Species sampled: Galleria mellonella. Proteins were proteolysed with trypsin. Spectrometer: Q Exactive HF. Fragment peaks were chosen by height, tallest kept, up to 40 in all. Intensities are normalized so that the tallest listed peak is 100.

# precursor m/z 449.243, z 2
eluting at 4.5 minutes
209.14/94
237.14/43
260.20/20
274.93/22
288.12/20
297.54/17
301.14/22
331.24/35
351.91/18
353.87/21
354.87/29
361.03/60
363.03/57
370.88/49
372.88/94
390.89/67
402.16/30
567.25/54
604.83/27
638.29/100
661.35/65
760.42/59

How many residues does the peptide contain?
Length: 8 residues.

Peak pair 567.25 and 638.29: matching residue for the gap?
Delta = 71.04; match: alanine (A) (residue mass 71.04).

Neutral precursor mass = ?
Computed: 896.471 Da. Method: (m/z − 1.00728) × 2.

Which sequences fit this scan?
  HVNSEAIK [high]

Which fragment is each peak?
ion	m/z
a(2)	209.14
b(2)	237.14
y(2)	260.20
internal SEA	288.12
y(3)	331.24
internal NSEA	402.16
b(5)	567.25
b(6)	638.29
y(6)	661.35
y(7)	760.42